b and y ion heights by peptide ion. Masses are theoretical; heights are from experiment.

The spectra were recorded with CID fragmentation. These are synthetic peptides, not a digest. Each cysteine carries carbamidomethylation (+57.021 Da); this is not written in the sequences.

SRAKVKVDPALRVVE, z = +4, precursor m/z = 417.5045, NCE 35
148.060 13 y1+
148.429 13 b4+++
158.092 1 b3++
181.452 1 b5+++
222.140 1 b4++
244.140 1 b2+
251.653 1 y4++
257.173 1 b7+++
271.674 1 b5++
335.722 1 b6++
346.197 3 y3+
443.272 33 b4+
451.614 1 y12+++
507.319 100 b14+++
526.814 49 b10++
527.326 49 y14+++
542.341 1 b5+
563.335 1 y10++
583.356 1 b11++
612.869 1 y11++
615.382 40 y5+
661.407 1 b12++
670.436 1 b6+
686.420 1 y6+
710.941 1 b13++
712.435 1 y13++
769.504 1 b7+
783.472 8 y7+
790.486 1 y14++
884.531 1 b8+

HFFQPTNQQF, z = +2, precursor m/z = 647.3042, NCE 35
285.135 2 b2+
294.145 5 y2+
329.161 1 b5++
422.203 4 y3+
432.203 4 b3+
436.706 6 b7++
536.246 3 y4+
560.262 40 b4+
564.765 100 b9++
657.314 2 b5+
734.347 32 y6+
758.362 5 b6+
862.405 5 y7+
872.405 5 b7+
1000.464 8 b8+
1009.474 1 y8+
1128.522 4 b9+

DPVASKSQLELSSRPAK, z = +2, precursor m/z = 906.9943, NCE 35
312.155 1 b3+
315.203 2 y3+
383.193 2 b4+
407.209 2 b8++
444.251 1 y8++
470.225 2 b5+
471.304 3 y4+
528.272 1 b10++
558.336 4 y5+
598.320 1 b6+
608.338 2 y11++
628.330 1 b12++
645.368 7 y6+
672.386 4 y12++
685.352 2 b7+
715.902 3 y13++
749.897 5 b14++
751.420 9 y14++
758.452 7 y7+
798.423 4 b15++
813.410 4 b8+
833.942 7 b16++
849.481 100 y16++
887.495 5 y8+
926.494 1 b9+
1000.579 4 y9+
1055.537 3 b10+
1128.637 3 y10+
1168.621 1 b11+
1215.669 15 y11+
1255.653 1 b12+
1342.685 1 b13+
1343.764 3 y12+
1430.796 3 y13+
1498.786 2 b14+
1501.833 1 y14+
1595.839 1 b15+
1600.902 1 y15+
1666.876 1 b16+

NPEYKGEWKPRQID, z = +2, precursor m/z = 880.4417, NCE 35
341.146 5 b3+
375.187 1 y3+
471.761 1 y7++
504.209 6 b4+
531.289 3 y4+
564.793 1 y9++
615.301 5 b10++
628.341 100 y5+
632.304 14 b5+
689.325 7 b6+
693.352 5 b11++
756.436 20 y6+
757.381 20 b12++
774.894 36 y12++
813.923 79 b13++
818.368 34 b7+
823.420 79 y13++

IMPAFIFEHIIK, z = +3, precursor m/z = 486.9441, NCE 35
147.113 1 y1+
187.144 1 y3++
245.132 11 b2+
260.197 1 y2+
320.195 1 y5++
342.185 1 b3+
373.281 1 y3+
393.729 1 y6++
413.222 1 b4+
510.340 1 y4+
523.805 1 y8++
559.324 1 y9++
560.290 1 b5+
600.318 1 b10++
607.850 100 y10++
639.382 1 y5+
656.860 1 b11++
673.370 4 y11++
673.374 4 b6+
786.451 1 y6+
899.535 1 y7+
1046.603 1 y8+
1086.544 1 b9+
1199.628 1 b10+

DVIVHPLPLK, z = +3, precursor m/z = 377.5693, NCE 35
130.602 1 y2++
147.113 1 y1+
179.128 1 y3++
215.103 65 b2+
260.197 1 y2+
284.197 3 y5++
328.187 9 b3+
331.187 1 b6++
352.726 20 y6++
357.250 4 y3+
402.261 100 y7++
427.255 1 b4+
436.255 1 b8++
470.334 1 y4+
492.797 1 b9++
508.337 2 y9++
564.314 1 b5+
567.386 9 y5+
661.367 1 b6+
704.445 2 y6+
774.451 1 b7+
803.514 1 y7+

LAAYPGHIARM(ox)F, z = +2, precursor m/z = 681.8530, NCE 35
256.166 13 b3+
313.122 1 y2+
355.685 1 b7++
395.705 4 y6++
412.227 1 b8++
419.229 7 b4+
424.216 2 y7++
469.223 4 y3+
472.742 30 y8++
516.282 2 b5+
525.796 4 b10++
540.260 13 y4+
554.274 19 y9++
573.303 2 b6+
589.792 22 y10++
599.313 15 b11++
625.311 6 y11++
653.344 8 y5+
710.362 5 b7+
790.403 4 y6+
823.446 9 b8+
847.424 6 y7+
894.483 4 b9+
944.477 100 y8+
1050.584 3 b10+
1107.540 3 y9+
1178.578 3 y10+
1197.620 1 b11+
1249.615 1 y11+

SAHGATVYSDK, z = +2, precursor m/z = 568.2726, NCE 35
262.140 1 y2+
263.124 1 b6++
296.135 5 b3+
306.155 1 y5++
349.172 2 y3+
353.157 1 b4+
356.679 1 y6++
394.190 1 b8++
424.194 1 b5+
489.238 100 y9++
495.220 1 b10++
512.235 5 y4+
524.757 2 y10++
525.242 2 b6+
611.304 1 y5+
624.310 2 b7+
712.351 3 y6+
783.388 5 y7+
787.373 2 b8+
840.410 32 y8+
874.405 1 b9+
977.469 4 y9+

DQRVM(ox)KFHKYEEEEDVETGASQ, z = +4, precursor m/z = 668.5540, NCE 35
234.108 32 y2+
244.093 6 b2+
250.135 1 b4++
258.802 1 b6+++
305.146 3 y3+
353.512 1 b8+++
362.167 7 y4+
396.210 2 b9+++
400.194 3 b3+
450.564 3 b10+++
461.234 3 b7++
463.215 22 y5+
493.578 2 b11+++
499.262 3 b4+
529.764 8 b8++
536.593 7 b12+++
579.607 27 b13+++
584.252 11 y15+++
592.257 19 y6+
593.811 10 b9++
622.621 60 b14+++
633.274 19 y16+++
646.298 17 b5+
675.343 3 b10++
675.973 4 y17+++
691.326 11 y7+
693.986 63 b16+++
739.864 8 b11++
774.393 12 b6+
789.690 100 b19+++
804.385 37 b12++
806.353 10 y8+
807.344 45 y14++
852.727 4 y21+++
868.907 7 b13++
921.461 16 b7+
933.428 11 b14++
935.395 1 y9+
949.408 2 y16++
990.941 8 b15++
1013.455 1 y17++
1040.476 4 b16++
1058.520 1 b8+
1064.438 1 y10+
1104.997 3 b17++
1136.507 1 y19++
1155.521 1 b18++
1184.031 1 b19++
1186.615 1 b9+
1193.480 1 y11+
1214.558 1 y20++
1278.587 1 y21++
1322.523 1 y12+
1349.678 1 b10+

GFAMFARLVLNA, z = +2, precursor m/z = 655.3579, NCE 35
204.098 3 y2+
205.097 1 b2+
276.134 1 b3+
317.182 10 y3+
343.221 1 y6++
391.194 1 b7++
407.175 1 b4+
416.250 2 y4+
447.736 1 b8++
452.274 1 y8++
497.271 6 b9++
529.334 2 y5+
553.813 7 b10++
554.243 6 b5+
610.834 14 b11++
625.280 6 b6+
626.847 100 y11++
685.436 2 y6+
756.473 3 y7+
781.381 2 b7+
894.465 5 b8+
903.541 4 y8+
993.534 28 b9+
1034.582 2 y9+
1105.619 1 y10+
1106.618 17 b10+
1252.687 1 y11+

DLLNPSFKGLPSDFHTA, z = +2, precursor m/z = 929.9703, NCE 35
328.162 6 y3+
342.202 8 b3+
444.217 2 y8++
456.245 6 b4+
458.250 5 b8++
472.727 1 y9++
475.230 11 y4+
543.303 3 b10++
553.298 2 b5+
590.257 5 y5+
610.309 3 y11++
635.346 3 b12++
640.330 5 b6+
653.825 3 y12++
677.289 2 y6+
702.351 34 y13++
759.373 26 y14++
766.393 5 b14++
774.342 81 y7+
787.398 9 b7+
815.915 23 y15++
834.923 68 b15++
872.457 35 y16++
885.446 100 b16++
887.426 15 y8+
915.493 6 b8+
944.447 18 y9+
972.515 7 b9+
1072.542 14 y10+
1085.599 75 b10+
1182.652 4 b11+
1219.611 5 y11+
1269.684 5 b12+
1306.643 4 y12+
1384.711 50 b13+
1403.695 51 y13+
1517.738 7 y14+
1531.779 21 b14+
1630.822 1 y15+
1668.838 1 b15+

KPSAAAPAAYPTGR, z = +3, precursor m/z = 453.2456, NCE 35
157.097 1 b3++
167.098 1 y3++
175.119 1 y1+
215.624 23 y4++
226.155 2 b2+
228.134 1 b5++
232.140 2 y2+
263.653 1 b6++
297.156 21 y5++
312.179 3 b7++
313.187 1 b3+
332.674 10 y6++
333.188 10 y3+
347.698 9 b8++
368.193 2 y7++
383.216 27 b9++
416.719 9 y8++
430.241 100 y4+
455.261 1 b5+
464.748 50 b10++
513.274 3 b11++
526.298 9 b6+
592.309 1 b13++
593.304 21 y5+
615.317 1 y13++
623.351 1 b7+
664.341 5 y6+
694.388 8 b8+
735.378 1 y7+
765.425 22 b9+
832.431 1 y8+
928.489 9 b10+

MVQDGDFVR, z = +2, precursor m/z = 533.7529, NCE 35
175.119 6 y1+
231.116 25 b2+
274.187 5 y2+
297.156 1 y5++
354.669 1 y6++
359.175 15 b3+
418.698 53 y7++
421.256 11 y3+
468.233 12 y8++
474.202 11 b4+
536.283 1 y4+
593.304 20 y5+
646.250 5 b6+
708.331 52 y6+
793.319 2 b7+
836.390 100 y7+
892.387 5 b8+
935.458 6 y8+